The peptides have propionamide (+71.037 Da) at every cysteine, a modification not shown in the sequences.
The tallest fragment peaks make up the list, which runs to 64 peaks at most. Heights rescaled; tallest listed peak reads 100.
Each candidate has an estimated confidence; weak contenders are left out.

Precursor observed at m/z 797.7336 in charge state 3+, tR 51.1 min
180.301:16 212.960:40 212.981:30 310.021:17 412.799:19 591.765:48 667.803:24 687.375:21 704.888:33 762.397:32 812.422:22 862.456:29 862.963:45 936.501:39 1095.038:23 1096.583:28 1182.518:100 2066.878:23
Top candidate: KTAVGVMPPGSAIPGTNMYNTER
How sure: 60%
Measured neutral mass: 2390.179 Da
Peak labels:
ion	m/z
y10	1182.52
y10(2+)	591.77
b12	1096.58
b7	687.38

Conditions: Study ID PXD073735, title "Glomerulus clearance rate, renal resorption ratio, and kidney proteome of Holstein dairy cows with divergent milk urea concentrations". The sample material stems from Bos taurus. Sample details: strain: German Holstein; material: kidney cortex and medulla; medium: total mixed ration, 15% crude protein. Digestion of the proteins employed trypsin. Spectra were acquired on Q Exactive HF.